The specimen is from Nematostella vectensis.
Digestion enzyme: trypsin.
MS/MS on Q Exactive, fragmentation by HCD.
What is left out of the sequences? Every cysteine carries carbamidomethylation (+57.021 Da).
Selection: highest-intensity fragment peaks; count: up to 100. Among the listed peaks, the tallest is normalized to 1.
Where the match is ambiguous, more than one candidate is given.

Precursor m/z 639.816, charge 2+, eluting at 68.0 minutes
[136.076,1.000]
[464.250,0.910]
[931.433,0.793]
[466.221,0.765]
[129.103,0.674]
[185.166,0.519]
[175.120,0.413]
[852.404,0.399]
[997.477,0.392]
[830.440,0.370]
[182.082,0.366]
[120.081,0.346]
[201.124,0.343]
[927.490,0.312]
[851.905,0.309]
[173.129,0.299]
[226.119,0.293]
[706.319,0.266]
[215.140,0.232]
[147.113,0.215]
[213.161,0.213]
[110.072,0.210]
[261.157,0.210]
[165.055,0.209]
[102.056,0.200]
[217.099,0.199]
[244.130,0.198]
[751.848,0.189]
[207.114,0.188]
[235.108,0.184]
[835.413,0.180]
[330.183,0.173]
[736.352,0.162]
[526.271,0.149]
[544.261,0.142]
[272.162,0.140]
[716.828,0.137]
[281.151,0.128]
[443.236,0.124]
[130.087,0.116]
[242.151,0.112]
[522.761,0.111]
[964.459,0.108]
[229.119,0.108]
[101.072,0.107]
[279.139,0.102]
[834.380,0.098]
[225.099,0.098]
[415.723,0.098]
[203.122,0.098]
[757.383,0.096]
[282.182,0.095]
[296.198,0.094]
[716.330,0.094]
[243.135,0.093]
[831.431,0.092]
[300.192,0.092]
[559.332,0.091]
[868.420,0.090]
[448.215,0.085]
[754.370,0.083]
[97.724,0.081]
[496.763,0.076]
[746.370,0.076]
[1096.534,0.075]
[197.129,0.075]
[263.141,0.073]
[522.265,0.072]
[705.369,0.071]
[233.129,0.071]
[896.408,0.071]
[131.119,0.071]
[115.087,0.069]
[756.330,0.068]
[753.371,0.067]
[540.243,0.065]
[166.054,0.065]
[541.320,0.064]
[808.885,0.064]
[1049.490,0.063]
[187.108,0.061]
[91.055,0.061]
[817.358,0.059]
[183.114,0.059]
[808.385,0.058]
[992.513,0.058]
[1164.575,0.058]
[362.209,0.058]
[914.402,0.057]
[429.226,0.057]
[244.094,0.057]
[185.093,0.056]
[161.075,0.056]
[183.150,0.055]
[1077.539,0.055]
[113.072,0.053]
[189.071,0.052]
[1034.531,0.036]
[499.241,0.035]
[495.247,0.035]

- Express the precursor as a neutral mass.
  Using (m/z − 1.00728) × 2, the mass is 1277.617 Da.

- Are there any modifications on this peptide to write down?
  Nope.

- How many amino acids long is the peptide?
  The peptide has 11 residues.

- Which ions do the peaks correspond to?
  {"y(1) +K": 147.113, "y(2) +N": 261.157, "y(6)": 706.319, "y(7) +Q": 834.380, "y(8) +P": 931.433, "y(8)(2+)": 466.221, "y(9)(2+) +L": 522.761, "b(2) +FS": 235.108, "y(1)-H2O": 129.103, "y(1)-NH3": 130.087, "y(2)-NH3": 244.130, "y(7)-NH3": 817.358, "y(8)-NH3": 914.402, "b(2)-H2O": 217.099, "b(3)-H2O": 330.183, "a(2)": 207.114, "int. PQGQE": 540.243, "Q immonium": 101.072, "E immonium": 102.056, "F immonium": 120.081}

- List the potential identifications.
  FSLPQGQEMNK (confidence 99%)

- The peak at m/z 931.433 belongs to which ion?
  m/z: 931.433 | Ion: y(8) | Description: the last 8 residues (PQGQEMNK), charge 1+

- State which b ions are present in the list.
  b2.

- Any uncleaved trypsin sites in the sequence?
  No site was missed.